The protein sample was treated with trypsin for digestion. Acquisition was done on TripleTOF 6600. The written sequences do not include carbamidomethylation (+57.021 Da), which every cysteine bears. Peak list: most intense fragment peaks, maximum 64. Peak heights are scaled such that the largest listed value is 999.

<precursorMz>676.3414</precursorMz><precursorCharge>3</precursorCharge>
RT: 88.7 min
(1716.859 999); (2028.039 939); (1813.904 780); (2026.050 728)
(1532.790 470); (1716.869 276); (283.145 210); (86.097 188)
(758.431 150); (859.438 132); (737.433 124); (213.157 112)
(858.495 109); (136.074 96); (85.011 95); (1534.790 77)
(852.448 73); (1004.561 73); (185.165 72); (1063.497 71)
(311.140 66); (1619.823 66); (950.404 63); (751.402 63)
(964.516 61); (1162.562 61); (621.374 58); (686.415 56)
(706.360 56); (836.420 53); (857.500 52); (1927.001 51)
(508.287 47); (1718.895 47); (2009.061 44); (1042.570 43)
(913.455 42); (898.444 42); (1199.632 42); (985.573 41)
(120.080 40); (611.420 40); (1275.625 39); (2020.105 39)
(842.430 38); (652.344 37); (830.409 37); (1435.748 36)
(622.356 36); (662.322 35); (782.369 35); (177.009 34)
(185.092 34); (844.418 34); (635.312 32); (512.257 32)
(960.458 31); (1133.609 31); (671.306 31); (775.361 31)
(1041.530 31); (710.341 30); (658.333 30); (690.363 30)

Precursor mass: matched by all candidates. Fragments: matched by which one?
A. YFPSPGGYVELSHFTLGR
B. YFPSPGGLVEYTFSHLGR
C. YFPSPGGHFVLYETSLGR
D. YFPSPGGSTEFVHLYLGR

Option D, YFPSPGGSTEFVHLYLGR. Compare the matched b and y ions: 6 for A, 6 for B, 6 for C and 12 for D.

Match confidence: 0.99
Identified fragments: 508.287 [y4] | 621.374 [y5] | 758.431 [y6] | 857.500 [y7] | 1004.561 [y8] | 1133.609 [y9] | 1435.748 [y13] | 1532.790 [y14] | 1619.823 [y15] | 1716.869 [y16] | 311.140 [b2] | 898.444 [b16(2+)] | 652.344 [y11-H2O(2+)] | 283.145 [a2] | 86.097 [imm. L/I] | 120.080 [imm. F] | 136.074 [imm. Y]
Likely co-fragmented peptide: VLSTVNHLVLDEADEMLK, 3+, precursor 676.03. Ions: 635.312 [y5] | 1063.497 [y9] | 1162.562 [y10] | 1813.904 [y16]